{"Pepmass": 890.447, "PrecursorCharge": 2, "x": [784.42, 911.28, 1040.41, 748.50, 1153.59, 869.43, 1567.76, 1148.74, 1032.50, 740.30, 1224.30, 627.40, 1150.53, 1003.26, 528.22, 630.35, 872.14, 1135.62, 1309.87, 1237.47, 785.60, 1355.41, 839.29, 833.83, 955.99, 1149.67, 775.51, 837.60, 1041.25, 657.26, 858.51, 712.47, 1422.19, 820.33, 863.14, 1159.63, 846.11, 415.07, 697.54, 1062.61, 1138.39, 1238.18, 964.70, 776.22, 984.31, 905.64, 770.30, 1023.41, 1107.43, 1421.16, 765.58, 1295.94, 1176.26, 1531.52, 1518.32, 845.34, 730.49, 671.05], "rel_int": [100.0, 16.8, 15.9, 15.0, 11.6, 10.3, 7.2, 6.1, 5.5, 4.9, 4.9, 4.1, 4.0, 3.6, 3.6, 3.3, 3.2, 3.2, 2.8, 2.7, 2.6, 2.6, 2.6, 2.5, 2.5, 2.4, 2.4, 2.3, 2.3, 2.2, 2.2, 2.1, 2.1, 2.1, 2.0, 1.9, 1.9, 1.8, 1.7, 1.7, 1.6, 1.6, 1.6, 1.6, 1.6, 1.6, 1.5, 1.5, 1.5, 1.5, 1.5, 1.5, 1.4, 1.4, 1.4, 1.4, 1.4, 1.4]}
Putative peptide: LVPDMAIEYPFELDK - 99%
Modified residues: none | Share of listed intensity explained: 68% | Backbone bonds with an ion: 6 of 14 | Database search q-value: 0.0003 | Measured neutral mass: 1778.879 Da
Fragment ions: 528.22 (a5); 627.40 (b6); 712.47 (a7); 740.30 (b7); 748.50 (y6); 784.42 (y13++); 833.83 (y14++); 869.43 (b8); 911.28 (y7); 1032.50 (b9); 1040.41 (y8); 1041.25 (y8 iso1); 1135.62 (y9-H2O); 1153.59 (y9); 1567.76 (y13)

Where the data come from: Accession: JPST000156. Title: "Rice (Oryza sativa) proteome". The specimen is from Oryza sativa. Proteolytic enzyme: trypsin. Analysis was carried out on LTQ Orbitrap. MS2 resolution: low (0.5 m/z tolerance).